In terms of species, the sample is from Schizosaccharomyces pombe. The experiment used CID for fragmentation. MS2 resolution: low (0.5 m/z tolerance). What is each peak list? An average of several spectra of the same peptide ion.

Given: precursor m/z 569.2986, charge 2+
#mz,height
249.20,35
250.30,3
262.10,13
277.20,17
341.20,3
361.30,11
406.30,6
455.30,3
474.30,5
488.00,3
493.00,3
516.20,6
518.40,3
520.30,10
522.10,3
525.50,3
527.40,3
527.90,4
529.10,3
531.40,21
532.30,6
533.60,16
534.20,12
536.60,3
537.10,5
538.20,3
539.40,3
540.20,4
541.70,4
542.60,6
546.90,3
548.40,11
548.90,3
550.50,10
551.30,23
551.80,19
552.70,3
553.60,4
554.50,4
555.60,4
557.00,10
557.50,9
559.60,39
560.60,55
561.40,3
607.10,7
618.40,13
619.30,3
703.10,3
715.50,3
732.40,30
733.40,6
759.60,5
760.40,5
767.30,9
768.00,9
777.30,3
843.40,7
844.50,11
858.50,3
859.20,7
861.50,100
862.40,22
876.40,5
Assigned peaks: {"y2+ +SR": 262.10, "y3+ +V": 361.30, "y4+ +L": 474.30, "y5+ +G": 531.40, "y6+ +S": 618.40, "y7+ +N": 732.40, "y8+ +E": 861.50, "b2+ +YI": 277.20, "b3+ +E": 406.30, "b4+ +N": 520.30, "b8+": 876.40, "y7-NH3+": 715.50, "y8-H2O+": 843.40, "y8-NH3+": 844.50, "b8-H2O+": 858.50, "a2+": 249.20, "parent-H2O++": 560.60, "y5+ 13C": 532.30, "y6+ 13C": 619.30, "y7+ 13C": 733.40, "y8+ 13C": 862.40}
Peptide candidates:
1. YIENSGLVSR (99%)
Formula: C49H80N14O17; Calculated mass: 1136.5826 Da; Intensity explained: 57%; Backbone bonds with an ion: 7 of 9; Protein match: Probable Rho-type GTPase-activating protein 2 (rga2, Q10164); Residues: 729-738